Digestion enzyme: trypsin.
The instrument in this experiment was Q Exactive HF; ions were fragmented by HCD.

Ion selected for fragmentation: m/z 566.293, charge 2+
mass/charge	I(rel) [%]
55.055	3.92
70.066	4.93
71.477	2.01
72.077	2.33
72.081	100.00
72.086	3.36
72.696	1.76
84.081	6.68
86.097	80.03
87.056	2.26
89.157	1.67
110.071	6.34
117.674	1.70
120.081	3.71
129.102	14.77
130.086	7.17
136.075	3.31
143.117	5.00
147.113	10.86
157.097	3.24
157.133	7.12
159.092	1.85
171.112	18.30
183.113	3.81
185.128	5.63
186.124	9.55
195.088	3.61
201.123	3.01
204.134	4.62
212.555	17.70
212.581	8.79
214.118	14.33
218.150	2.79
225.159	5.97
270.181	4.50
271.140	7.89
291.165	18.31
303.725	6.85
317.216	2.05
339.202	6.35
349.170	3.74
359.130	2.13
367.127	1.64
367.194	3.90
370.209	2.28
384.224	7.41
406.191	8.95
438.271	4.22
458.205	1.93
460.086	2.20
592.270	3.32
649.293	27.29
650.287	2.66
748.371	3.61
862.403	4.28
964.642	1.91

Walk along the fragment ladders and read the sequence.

For precursor m/z 566.293 and charge 2+: neutral mass 1130.571 Da.

Beginning at water plus a proton (19.018), read the y ions from the C-terminus:
y1 147.113: +128.095 = K
y2 204.134: +57.021 = G
y3 291.165: +87.031 = S
y4 406.191: +115.026 = D
y5 592.270: +186.079 = W
y6 649.293: +57.023 = G
y7 748.371: +99.078 = V
y8 862.403: +114.032 = N
From: last y ion; to: whole peptide (MH+); difference: 269.18 = a gap (could be L/I + R, in either order)

Here is the b series, read from the N-terminus and starting from a proton (1.007):
b2 171.112: +170.105 = a gap (could be A + V, or G + L/I, in either order)
b3 270.181: +99.069 = V
b4 384.224: +114.043 = N

What the steps support is <gap 170.105>VNVGWDSGK; they leave the rest open.

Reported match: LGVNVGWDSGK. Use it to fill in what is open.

LG weighs 170.106, for the gap of 170.105.
Calculated mass 1130.572 Da; observed 1130.571 Da.

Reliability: high, 99%
Fragment annotation: V immonium (72.08); K-NH3 immonium (84.08); L/I immonium (86.10); N immonium (87.06); y_1-H2O (129.10); y_1-NH3 (130.09); a_2 (143.12); y_1 (147.11); internal GV (157.10); W immonium (159.09); b_2 (171.11); y_2-H2O (186.12); y_2 (204.13); internal VN (214.12); b_3 (270.18); internal GVN (271.14); y_3 (291.17); b_4-NH3 (367.19); internal GVNV (370.21); b_4 (384.22); y_4 (406.19); internal VGWD (458.21); y_5 (592.27); y_6 (649.29); y_7 (748.37); y_8 (862.40)